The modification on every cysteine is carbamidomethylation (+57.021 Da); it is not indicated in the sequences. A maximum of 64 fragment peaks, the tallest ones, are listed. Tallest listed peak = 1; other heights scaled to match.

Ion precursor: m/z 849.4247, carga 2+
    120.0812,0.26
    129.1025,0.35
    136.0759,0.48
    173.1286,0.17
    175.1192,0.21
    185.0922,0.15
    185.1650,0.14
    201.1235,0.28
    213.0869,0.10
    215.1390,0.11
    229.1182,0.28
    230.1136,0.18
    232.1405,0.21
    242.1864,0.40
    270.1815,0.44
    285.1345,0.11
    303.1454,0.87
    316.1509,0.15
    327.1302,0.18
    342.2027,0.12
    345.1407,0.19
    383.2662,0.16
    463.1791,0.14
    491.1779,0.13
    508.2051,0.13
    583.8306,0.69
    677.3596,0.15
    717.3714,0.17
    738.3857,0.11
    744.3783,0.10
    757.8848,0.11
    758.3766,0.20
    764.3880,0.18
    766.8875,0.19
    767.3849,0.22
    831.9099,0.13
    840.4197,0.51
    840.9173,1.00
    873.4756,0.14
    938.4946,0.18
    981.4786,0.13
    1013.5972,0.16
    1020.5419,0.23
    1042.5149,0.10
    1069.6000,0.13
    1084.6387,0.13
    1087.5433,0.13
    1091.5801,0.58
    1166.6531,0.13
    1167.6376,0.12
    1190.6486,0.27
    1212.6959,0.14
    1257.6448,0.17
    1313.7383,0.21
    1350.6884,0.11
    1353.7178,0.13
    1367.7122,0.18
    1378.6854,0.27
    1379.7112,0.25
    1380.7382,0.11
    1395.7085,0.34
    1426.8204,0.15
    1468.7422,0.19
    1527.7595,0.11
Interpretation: QTDYVAFRPFGIHF (0.99)
Modifications: none
Formula: C82H112N20O20
Calculated monoisotopic mass: 1696.8362 Da
Mass error: -0.8 ppm
Intensity explained: 53%
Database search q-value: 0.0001
Precursor neutral mass: 1696.835 Da
Order not shown by the fragments: Q1-T2, P9-I12
Peak labels: [(303.1454, "y(2)"), (717.3714, "y(6)"), (873.4756, "y(7)"), (1020.5419, "y(8)"), (1091.5801, "y(9)"), (1190.6486, "y(10)"), (1353.7178, "y(11)"), (677.3596, "y(11)++"), (1468.7422, "y(12)"), (230.1136, "b(2)"), (345.1407, "b(3)"), (508.2051, "b(4)"), (981.4786, "b(8)"), (1395.7085, "b(12)"), (766.8875, "b(13)++"), (285.1345, "y(2)-H2O"), (213.0869, "b(2)-NH3"), (327.1302, "b(3)-H2O"), (491.1779, "b(4)-NH3"), (1378.6854, "b(12)-NH3"), (757.8848, "b(13)-H2O++"), (758.3766, "b(13)-NH3++"), (1367.7122, "a(12)"), (840.4197, "prec-H2O++"), (840.9173, "prec-NH3++"), (120.0812, "imm F"), (136.0759, "imm Y"), (767.3849, "b(13)++ 13C")]

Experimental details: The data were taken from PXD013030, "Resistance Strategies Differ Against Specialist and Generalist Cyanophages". Protein digestion was performed with trypsin. Tandem mass spectra were obtained on Q Exactive by means of HCD fragmentation.